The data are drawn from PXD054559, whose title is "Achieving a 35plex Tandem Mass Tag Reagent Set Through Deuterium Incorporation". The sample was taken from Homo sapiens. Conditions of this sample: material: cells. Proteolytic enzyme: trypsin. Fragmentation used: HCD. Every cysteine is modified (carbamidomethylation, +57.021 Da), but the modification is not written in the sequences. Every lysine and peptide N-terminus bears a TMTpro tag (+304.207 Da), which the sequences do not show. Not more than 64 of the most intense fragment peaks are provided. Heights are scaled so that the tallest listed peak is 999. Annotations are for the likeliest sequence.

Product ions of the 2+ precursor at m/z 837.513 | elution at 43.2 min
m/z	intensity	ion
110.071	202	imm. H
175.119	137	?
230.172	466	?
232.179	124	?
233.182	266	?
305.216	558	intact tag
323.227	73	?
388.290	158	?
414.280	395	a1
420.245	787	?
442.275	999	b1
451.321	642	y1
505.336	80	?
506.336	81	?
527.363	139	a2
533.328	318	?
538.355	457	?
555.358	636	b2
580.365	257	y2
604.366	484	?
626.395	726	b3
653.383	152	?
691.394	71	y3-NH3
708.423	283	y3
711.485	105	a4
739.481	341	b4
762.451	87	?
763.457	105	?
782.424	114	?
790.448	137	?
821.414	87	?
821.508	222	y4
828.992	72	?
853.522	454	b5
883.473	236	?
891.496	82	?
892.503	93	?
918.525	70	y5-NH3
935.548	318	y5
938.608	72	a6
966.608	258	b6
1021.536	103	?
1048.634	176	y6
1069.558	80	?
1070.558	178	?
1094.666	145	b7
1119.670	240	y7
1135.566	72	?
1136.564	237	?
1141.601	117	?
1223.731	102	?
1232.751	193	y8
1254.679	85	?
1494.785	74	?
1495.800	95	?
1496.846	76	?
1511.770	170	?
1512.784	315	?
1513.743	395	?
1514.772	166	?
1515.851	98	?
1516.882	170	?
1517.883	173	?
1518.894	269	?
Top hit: HLALNLQEK 99%
Modified residues: only the fixed ones | Matched intensity: 50% | Bond coverage: 8 of 8 | Organism: Homo sapiens | Stretches of unproven order: none
Apparently also in the isolation window: DIAWTEDSK, charge 2, m/z 836.96; its peaks: b2 533.328, y2 538.355, b3 604.366, y3 653.383, y4 782.424, b4 790.448, y5 883.473, b5 891.496, b7 1135.566